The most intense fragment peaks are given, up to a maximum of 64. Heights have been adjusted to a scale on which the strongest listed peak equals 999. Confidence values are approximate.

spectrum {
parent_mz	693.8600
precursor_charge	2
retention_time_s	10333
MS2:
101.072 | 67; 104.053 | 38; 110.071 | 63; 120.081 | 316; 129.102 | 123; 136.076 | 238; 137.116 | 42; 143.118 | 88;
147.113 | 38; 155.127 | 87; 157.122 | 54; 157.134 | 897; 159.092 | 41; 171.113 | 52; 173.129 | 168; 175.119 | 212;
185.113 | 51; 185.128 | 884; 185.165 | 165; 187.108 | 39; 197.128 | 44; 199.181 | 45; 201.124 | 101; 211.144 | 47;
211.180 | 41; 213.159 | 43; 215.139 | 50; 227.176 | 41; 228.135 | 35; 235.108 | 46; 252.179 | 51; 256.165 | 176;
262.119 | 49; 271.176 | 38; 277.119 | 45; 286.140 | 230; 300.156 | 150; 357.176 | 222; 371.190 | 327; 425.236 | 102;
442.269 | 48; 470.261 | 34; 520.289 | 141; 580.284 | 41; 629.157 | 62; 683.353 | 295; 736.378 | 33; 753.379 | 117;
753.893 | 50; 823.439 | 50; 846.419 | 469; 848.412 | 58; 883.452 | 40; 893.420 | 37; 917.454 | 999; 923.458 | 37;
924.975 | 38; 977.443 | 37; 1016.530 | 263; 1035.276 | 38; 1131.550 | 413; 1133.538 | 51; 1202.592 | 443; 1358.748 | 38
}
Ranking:
  ALADVAYYTMLR (99%)
Elemental formula: C63H99N15O18S; Calculated mass: 1385.7013 Da; Explained intensity: 71%; From protein: Unconventional myosin-IXb (MYO9B, Q13459); Position in protein: 217-228; Neutral mass: 1385.705 Da
Assignments: 175.119 is y1; 520.289 is y4; 683.353 is y5; 846.419 is y6; 917.454 is y7; 1016.530 is y8; 1131.550 is y9; 1202.592 is y10; 185.128 is b2; 256.165 is b3; 371.190 is b4; 470.261 is b5; 271.176 is y2-NH3; 157.134 is a2; 442.269 is a5; 143.118 is int(VA-CO); 171.113 is int(VA); 235.108 is int(AY); 286.140 is int(ADV); 300.156 is int(LAD); 357.176 is int(ADVA); 104.053 is immonium M; 136.076 is immonium Y

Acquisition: The sample was sourced from Homo sapiens. Fragmentation = HCD.